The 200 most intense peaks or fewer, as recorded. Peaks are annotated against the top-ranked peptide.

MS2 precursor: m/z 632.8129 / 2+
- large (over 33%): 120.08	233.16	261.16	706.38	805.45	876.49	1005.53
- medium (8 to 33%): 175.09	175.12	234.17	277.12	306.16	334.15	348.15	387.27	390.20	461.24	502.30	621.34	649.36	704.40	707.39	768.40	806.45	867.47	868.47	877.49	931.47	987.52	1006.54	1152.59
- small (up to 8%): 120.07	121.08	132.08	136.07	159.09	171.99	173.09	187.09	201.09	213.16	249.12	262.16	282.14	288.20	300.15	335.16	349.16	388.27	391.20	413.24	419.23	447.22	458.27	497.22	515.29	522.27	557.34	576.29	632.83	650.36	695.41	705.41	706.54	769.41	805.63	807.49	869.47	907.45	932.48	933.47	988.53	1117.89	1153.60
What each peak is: imm(F) at 120.08, y7-CH4SO at 867.47, b2 at 334.15, a2 at 306.16, y7 at 931.47, y1 at 175.12, y7-CH4SO iso1 at 868.47, y6 at 768.40, y6-CH4SO at 704.40, y5 at 621.34, y2 at 288.20, y7 iso1 at 932.48, imm(Y) at 136.07, y6-CH4SO iso1 at 705.41, y4 at 522.27, b2 iso1 at 335.16, imm(W) at 159.09, y6 iso1 at 769.41, imm(F) iso1 at 121.08, y5-CH4SO at 557.34, b3 at 497.22, y7-CH4SO iso2 at 869.47, y4-CH4SO at 458.27
Call: FWYFVSM(+15.99)LR
Probability correct: 99%
Modifications: oxidation on M7
Precursor mass error: +0.2 ppm
Matched intensity: 26%
Backbone bonds with an ion: 6 of 8
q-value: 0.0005
Organism: Caenorhabditis elegans
Order not shown by the fragments: F1-W2, S6-M7

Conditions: Sample origin: Caenorhabditis elegans. Sample conditions: material: embryos; treatment: heat stress (26 °C); extract: GFP-Trap immunoprecipitation. The enzyme used for digestion was trypsin. Instrument: Orbitrap Exploris 480; fragmentation: HCD.